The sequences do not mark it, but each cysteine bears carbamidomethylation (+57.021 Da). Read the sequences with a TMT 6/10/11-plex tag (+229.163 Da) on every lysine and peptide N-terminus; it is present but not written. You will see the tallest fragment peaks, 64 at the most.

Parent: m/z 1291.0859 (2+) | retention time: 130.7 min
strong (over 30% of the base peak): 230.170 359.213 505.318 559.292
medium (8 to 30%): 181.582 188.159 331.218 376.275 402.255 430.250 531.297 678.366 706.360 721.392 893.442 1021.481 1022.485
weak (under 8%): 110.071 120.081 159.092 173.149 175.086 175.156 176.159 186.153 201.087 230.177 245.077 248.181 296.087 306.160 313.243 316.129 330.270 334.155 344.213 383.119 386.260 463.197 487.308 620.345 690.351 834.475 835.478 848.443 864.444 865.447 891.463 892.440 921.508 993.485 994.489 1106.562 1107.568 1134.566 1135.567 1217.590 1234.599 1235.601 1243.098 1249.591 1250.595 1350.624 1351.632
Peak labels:
376.28 y1 +K
505.32 y2 +E
620.35 y3 +D
721.39 y4 +T
834.48 y5 +L
921.51 y6 +S
359.21 b1 +E
430.25 b2 +A
559.29 b3 +E
706.36 b4 +F
892.44 b5 +W
1021.48 b6 +E
1134.57 b7 +L
1249.59 b8 +D
487.31 y2-H2O
1234.60 y9-H3PO4
331.22 a1
402.26 a2
531.30 a3
678.37 a4
864.44 a5
993.49 a6
201.09 int AE
245.08 int DE
306.16 int FW-CO
316.13 int WE
334.16 int FW
463.20 int EFW
120.08 imm(F)
159.09 imm(W)
230.17 intact tag
865.45 a5 M+1
893.44 b5 M+1
994.49 a6 M+1
1135.57 b7 M+1
1235.60 y9-H3PO4 M+1
First choice: EAEFWELDES(ph)DSLTDEK (98%)
Modified residues: phosphorylation on S10 | Chemical formula: C104[13C]8H168N21[15N]2O44P | Matched intensity: 83% | Cleavages seen: 14 of 16 | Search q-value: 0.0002 | From protein: Uncharacterized protein PFD1115c (PFD1115c, Q8IFN0) | Protein's organism: Plasmodium falciparum

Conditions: The sample was taken from Plasmodium falciparum 3D7. Saponin-lysed schizont pellets, urea lysis, LysC/trypsin digestion, TMT10plex labelling and pooling, SMOAC (TiO2 then Fe-NTA) phosphopeptide enrichment, basic reversed-phase fractionation; Orbitrap Eclipse with HCD MS2 or SPS-MS3 acquisition. Sample details: strain: 3D7 DiCre PP7-HA:loxP; material: schizonts (saponin-lysed parasite pellet); medium: RPMI 1640 with Albumax II in human erythrocytes; extract: SMOAC phosphopeptide enrichment, basic reversed-phase fractionation; tmt channels: vehicle (DMSO) vs rapamycin-induced PP7 disruption, 5 each; fraction: fraction 4. Digestion of the proteins employed trypsin. Instrument: Orbitrap Eclipse (fragmentation by HCD).